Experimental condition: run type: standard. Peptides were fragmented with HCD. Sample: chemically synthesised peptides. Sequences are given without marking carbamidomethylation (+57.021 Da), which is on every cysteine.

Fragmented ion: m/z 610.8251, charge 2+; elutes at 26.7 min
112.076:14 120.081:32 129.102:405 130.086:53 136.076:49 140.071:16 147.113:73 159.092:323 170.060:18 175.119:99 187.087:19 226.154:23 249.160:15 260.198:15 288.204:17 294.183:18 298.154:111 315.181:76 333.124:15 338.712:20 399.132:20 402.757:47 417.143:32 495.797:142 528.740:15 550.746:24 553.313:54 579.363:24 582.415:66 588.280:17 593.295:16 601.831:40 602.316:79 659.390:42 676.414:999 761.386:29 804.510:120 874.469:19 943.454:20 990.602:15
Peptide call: DDWKPYKLR
Match probability: 0.99
Residues whose order the peaks leave open: Y6-K7
Marked peaks: 136.08 is imm Y, 159.09 is imm W, 175.12 is y1, 226.15 is internal KP, 288.20 is y2, 315.18 is internal WK, 338.71 is y5^2, 399.13 is b3-H2O, 402.76 is y6^2, 417.14 is b3, 495.80 is y7^2, 553.31 is y8^2, 579.36 is y4, 601.83 is parent-H2O^2, 602.32 is parent-NH3^2, 659.39 is y5-NH3, 676.41 is y5, 804.51 is y6, 990.60 is y7